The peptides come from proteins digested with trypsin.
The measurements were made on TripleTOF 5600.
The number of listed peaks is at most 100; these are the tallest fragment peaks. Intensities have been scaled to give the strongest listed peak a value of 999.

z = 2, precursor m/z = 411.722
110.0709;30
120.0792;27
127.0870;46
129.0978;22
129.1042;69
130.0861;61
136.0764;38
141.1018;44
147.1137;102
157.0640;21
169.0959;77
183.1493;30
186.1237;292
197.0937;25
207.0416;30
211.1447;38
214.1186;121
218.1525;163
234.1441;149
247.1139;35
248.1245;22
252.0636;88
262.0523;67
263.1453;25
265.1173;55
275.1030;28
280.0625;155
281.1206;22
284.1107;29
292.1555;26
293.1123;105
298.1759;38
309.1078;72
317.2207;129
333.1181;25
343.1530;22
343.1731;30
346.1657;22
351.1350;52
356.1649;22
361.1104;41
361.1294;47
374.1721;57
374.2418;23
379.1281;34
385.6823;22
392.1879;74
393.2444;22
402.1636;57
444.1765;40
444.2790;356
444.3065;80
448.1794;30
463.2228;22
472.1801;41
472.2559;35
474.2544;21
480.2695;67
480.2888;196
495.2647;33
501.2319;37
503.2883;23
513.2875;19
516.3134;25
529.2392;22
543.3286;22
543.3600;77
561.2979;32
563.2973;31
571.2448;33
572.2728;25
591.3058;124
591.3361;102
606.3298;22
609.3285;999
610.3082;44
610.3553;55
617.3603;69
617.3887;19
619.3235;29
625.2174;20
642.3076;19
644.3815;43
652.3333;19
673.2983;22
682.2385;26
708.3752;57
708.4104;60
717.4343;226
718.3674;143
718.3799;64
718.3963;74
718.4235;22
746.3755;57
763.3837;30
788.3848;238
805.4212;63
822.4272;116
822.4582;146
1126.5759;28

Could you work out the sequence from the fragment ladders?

Given a precursor m/z of 411.722 and a charge of 2+, the neutral mass equals 821.429 Da.

y-ion series, C-terminus onward, starting at 19.018 (water plus a proton):
y1 147.1137: +128.0959 = K
y2 218.1525: +71.0388 = A
y3 317.2207: +99.0682 = V
y4 480.2888: +163.0681 = Y
y5 609.3285: +129.0397 = E
y6 708.4104: +99.0819 = V
Remaining mass between the last y ion and MH+: 114.03 = N

This spectrum was matched to NVEYVAK, which has a computed mass of 821.428 Da.

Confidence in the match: high
Annotated peaks:
129.1042: y1-H2O+
130.0861: y1-NH3+
136.0764: immonium Y
147.1137: y1+
186.1237: a2+
197.0937: b2-NH3+
214.1186: b2+
218.1525: y2+
317.2207: y3+
463.2228: EYVA internal
480.2888: y4+
609.3285: y5+
708.4104: y6+